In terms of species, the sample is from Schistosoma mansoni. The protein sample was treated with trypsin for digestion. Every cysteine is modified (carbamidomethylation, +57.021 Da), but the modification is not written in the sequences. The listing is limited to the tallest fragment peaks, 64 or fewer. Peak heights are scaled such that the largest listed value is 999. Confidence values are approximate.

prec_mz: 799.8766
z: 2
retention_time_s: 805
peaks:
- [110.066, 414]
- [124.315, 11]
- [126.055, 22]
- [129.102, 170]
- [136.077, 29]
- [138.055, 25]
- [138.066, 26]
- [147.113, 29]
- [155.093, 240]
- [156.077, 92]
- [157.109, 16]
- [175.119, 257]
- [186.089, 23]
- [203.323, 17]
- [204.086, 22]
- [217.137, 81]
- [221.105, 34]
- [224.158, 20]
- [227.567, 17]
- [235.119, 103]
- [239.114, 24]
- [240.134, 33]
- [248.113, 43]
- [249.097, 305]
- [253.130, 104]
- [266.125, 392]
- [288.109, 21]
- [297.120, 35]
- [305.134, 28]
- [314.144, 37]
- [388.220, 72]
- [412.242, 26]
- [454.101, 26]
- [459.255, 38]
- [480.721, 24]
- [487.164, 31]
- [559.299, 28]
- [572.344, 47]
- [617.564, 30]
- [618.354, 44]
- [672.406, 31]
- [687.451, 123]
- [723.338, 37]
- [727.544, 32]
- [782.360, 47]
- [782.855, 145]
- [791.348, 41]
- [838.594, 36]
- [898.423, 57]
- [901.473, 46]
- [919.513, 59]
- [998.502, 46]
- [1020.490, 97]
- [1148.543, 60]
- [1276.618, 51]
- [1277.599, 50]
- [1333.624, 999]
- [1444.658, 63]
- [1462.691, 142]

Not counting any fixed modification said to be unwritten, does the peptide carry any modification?
No, none.

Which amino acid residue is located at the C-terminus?
Arginine, i.e. R.

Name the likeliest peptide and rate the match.
HQGQQNCQTQTIR (secure, 99%)

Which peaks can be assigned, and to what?
* 175.119 = y1
* 618.354 = y5
* 1020.490 = y8
* 1148.543 = y9
* 1276.618 = y10
* 1333.624 = y11
* 266.125 = b2
* 157.109 = y1-H2O
* 1444.658 = y12-NH3
* 248.113 = b2-H2O
* 249.097 = b2-NH3
* 305.134 = b3-H2O
* 791.348 = prec-NH3++
* 186.089 = int(QG)
* 314.144 = int(QGQ)

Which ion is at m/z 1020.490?
m/z 1020.490 represents y8, namely the last 8 residues (NCQTQTIR), charge 1+.